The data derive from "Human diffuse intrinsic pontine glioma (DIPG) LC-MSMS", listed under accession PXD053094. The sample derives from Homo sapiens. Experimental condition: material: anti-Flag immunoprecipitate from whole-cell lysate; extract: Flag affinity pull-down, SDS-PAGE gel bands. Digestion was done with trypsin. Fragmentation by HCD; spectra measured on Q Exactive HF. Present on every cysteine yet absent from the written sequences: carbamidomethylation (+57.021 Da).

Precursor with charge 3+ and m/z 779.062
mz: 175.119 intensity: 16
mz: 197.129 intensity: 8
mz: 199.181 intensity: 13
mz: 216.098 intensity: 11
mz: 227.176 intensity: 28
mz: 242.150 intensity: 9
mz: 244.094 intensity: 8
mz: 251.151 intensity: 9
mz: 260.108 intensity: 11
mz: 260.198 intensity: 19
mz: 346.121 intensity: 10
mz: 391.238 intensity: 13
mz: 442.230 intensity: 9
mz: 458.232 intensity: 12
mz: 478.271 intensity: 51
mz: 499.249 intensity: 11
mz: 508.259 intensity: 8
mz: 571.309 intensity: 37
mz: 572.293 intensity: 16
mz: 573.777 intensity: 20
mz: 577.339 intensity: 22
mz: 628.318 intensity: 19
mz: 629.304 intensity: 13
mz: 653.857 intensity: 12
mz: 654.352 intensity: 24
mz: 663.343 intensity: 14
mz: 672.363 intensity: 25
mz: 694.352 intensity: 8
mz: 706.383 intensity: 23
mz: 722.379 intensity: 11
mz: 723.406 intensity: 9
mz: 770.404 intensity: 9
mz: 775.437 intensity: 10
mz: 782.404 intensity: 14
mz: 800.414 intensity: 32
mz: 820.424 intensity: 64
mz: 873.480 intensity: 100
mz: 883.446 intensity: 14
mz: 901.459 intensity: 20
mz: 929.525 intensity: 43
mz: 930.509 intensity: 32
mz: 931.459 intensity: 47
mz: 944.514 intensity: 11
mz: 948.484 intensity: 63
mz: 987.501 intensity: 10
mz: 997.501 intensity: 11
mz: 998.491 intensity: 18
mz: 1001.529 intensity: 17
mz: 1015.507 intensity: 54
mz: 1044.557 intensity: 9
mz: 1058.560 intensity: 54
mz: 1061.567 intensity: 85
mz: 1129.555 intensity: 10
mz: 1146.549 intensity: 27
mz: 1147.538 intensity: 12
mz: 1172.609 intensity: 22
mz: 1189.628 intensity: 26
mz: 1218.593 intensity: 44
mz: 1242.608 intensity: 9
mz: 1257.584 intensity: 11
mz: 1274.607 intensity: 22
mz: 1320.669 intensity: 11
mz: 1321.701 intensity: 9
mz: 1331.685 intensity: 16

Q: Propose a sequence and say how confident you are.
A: KAEELTQTNMQLQNEVSMLK
Probability: 99%

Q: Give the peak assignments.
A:
1061.567: y9
820.424: y7
948.484: y8
1015.507: b9
478.271: y4
931.459: y8-NH3
571.309: b5
800.414: b7
1146.549: b10
1189.628: y10
672.363: b6
654.352: b6-H2O
706.383: y6
1274.607: b11
1172.609: y10-NH3
577.339: y5
901.459: b8
573.777: b10^2+
260.198: y2
883.446: b8-H2O
782.404: b7-H2O
391.238: y3
1257.584: b11-NH3
499.249: b9-H2O^2+
1320.669: y11
260.108: int(MQ)
216.098: int(TN)
997.501: b9-H2O
442.230: b8-H2O^2+
242.150: int(QL)
694.352: b12^2+
508.259: b9^2+
244.094: int(NE)

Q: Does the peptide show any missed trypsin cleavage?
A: 1, namely after K1.

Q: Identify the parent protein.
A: Cyclic AMP-responsive element-binding protein 5 (CREB5, Q02930), residues 406 to 425.

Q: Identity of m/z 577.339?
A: The annotation at m/z 577.339 is y5, which stands for the last 5 residues (VSMLK), charge 1+.